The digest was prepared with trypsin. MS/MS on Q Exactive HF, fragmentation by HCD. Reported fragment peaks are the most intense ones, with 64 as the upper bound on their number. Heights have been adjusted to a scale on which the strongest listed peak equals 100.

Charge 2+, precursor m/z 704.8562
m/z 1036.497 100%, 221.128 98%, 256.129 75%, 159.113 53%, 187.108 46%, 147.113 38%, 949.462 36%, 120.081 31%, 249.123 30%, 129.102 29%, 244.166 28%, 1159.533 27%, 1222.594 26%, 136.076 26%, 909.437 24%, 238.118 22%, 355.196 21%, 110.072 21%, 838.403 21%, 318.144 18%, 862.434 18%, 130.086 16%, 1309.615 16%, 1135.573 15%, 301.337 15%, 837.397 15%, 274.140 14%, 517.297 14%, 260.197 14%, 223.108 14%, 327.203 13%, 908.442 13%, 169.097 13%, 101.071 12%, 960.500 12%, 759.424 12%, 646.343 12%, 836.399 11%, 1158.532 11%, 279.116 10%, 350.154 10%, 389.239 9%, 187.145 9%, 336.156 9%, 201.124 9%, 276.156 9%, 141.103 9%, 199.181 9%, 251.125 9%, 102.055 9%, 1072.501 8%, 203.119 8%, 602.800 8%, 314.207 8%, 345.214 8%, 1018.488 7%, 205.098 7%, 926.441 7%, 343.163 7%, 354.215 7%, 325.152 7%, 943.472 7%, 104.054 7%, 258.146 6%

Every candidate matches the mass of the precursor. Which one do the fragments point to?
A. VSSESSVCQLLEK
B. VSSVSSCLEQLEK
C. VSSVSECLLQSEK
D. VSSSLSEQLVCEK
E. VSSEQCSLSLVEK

B.

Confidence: 99%
Labelled peaks: 101.07 immonium Q, 102.06 immonium E, 129.10 y1-H2O, 130.09 y1-NH3, 147.11 y1, 159.11 a2, 169.10 b2-H2O, 187.11 b2, 256.13 b3-H2O, 258.15 y2-H2O, 274.14 b3, 276.16 y2, 355.20 b4-H2O, 389.24 y3, 517.30 y4, 602.80 y11-H2O²⁺, 646.34 y5, 759.42 y6, 862.43 y7, 949.46 y8, 1018.49 y9-H2O, 1036.50 y9, 1135.57 y10, 1222.59 y11, 1309.62 y12